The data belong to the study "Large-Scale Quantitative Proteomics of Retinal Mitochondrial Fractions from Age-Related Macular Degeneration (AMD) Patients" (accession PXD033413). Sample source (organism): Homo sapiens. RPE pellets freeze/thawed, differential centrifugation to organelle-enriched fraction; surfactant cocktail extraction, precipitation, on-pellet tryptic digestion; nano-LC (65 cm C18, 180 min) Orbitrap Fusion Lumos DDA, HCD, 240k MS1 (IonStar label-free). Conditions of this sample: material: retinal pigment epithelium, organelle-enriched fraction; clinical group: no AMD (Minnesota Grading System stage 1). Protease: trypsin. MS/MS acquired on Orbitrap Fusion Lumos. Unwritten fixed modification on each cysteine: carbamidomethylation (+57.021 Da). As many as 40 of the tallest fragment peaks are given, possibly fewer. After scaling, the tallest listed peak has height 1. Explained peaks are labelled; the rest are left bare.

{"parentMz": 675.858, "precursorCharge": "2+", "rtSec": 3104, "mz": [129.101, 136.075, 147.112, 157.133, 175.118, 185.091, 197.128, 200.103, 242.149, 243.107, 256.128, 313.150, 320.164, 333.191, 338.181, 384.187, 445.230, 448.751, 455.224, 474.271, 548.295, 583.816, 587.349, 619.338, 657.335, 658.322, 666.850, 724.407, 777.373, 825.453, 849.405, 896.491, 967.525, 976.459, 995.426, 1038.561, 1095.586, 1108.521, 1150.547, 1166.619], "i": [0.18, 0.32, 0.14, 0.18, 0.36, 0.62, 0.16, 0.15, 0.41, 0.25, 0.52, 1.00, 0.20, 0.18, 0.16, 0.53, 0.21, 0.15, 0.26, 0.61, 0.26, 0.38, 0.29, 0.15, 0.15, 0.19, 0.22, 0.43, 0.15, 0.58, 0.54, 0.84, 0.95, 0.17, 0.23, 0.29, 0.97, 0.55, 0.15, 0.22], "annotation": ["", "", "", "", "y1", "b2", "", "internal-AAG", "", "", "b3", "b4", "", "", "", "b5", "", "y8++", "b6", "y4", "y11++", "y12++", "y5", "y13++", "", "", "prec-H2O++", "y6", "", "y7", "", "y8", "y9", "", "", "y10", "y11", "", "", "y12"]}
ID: (ac)-AAAGAAATHLEVAR
Confidence: 99%
Close rivals: none close
Mods: acetylation on the N-terminus
Bonds covered: 11 of 13
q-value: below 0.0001
From protein: GPI-anchor transamidase component PIGS (PIGS, Q96S52)
Residues: 2-15
Stretches of unproven order: E11-A13